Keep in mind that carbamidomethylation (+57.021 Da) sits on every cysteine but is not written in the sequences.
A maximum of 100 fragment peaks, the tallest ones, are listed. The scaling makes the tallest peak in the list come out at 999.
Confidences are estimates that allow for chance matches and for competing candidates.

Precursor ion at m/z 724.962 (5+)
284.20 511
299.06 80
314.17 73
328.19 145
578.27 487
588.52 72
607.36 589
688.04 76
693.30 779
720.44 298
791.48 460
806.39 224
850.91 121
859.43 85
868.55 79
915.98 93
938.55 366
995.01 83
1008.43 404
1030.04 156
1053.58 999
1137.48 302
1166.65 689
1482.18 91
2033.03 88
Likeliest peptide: GHDKPVATLTSHSAVESIVGALAELESDIDSMNAR
ID confidence: low
Observed mass: 3619.774 Da
Fragment matches:
* 578.27 = y5
* 693.30 = y6
* 806.39 = y7
* 1008.43 = y9
* 1137.48 = y10
* 859.43 = b17++
* 915.98 = b18++
* 850.91 = b17-NH3++
* 314.17 = internal LAE

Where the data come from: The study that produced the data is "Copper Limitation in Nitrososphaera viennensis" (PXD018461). The sample was taken from Nitrososphaera viennensis EN76. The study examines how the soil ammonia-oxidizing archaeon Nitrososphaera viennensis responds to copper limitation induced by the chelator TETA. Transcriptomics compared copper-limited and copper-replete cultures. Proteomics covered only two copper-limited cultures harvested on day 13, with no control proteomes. Experimental condition: strain: EN76; material: cells; treatment: copper limitation (TETA chelator); time: 13 days; extract: TRIzol protein extract. Enzyme: trypsin. Instrument = Q Exactive Plus. Fragment m/z values are singly charged equivalents where a charge could be assigned, and as recorded otherwise.